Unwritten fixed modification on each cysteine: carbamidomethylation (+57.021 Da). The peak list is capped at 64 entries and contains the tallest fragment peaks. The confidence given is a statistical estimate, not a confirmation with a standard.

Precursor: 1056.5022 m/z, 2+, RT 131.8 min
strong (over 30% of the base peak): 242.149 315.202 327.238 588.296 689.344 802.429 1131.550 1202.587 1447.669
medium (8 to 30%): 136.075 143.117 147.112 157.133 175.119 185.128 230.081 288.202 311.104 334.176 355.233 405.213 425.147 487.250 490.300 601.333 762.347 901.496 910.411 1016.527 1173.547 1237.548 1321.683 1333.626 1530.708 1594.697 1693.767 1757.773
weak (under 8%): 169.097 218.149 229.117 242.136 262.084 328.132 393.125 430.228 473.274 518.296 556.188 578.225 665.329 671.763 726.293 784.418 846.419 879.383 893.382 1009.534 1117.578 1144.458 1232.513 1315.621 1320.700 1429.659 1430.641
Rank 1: ALGLYM[Oxidation]NMADDVLTTGDPAK
ID confidence: firm
Modifications: oxidation on M6
Measured neutral mass: 2110.990 Da
Order not fixed by the main ion series: A1-L2
Explained peaks: [(136.075, "Imm-Y"), (147.112, "y1+"), (157.133, "a2+"), (169.097, "int. PA"), (185.128, "b2+"), (218.149, "y2+"), (242.149, "b3+"), (262.084, "int. M[Oxidation]N"), (311.104, "int. YM[Oxidation]"), (315.202, "y3+"), (327.238, "a4+"), (334.176, "int. GLY"), (355.233, "b4+"), (393.125, "int. M[Oxidation]NM"), (425.147, "int. YM[Oxidation]N"), (430.228, "y4+"), (487.250, "y5+"), (490.300, "a5+"), (518.296, "b5+"), (556.188, "int. YM[Oxidation]NM"), (588.296, "y6+"), (601.333, "b6-CH4SO+"), (665.329, "b6+"), (689.344, "y7+"), (762.347, "b7-NH3+"), (784.418, "y8-H2O+"), (802.429, "y8+"), (846.419, "b8-CH4SO+"), (879.383, "y16++"), (893.382, "b8-NH3+"), (901.496, "y9+"), (910.411, "b8+"), (1016.527, "y10+"), (1131.550, "y11+"), (1202.587, "y12+"), (1315.621, "y13-H2O+"), (1333.626, "y13+"), (1429.659, "y14-H2O+"), (1430.641, "y14-NH3+"), (1447.669, "y14+"), (1530.708, "y15-CH4SO+"), (1594.697, "y15+"), (1693.767, "y16-CH4SO+"), (1757.773, "y16+")]

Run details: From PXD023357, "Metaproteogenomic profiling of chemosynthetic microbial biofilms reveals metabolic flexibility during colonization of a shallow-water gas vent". Sample conditions: organism: microbial mat metagenome (Epsilon- and Gammaproteobacteria); material: filamentous microbial biofilm; setting: shallow-water marine gas vent, about 3 m depth; extract: total protein, Laemmli buffer and urea, in-gel trypsin digest; method: label-free nanoLC-MS/MS, C18, Q Exactive HF, data-dependent acquisition. Protease used: trypsin.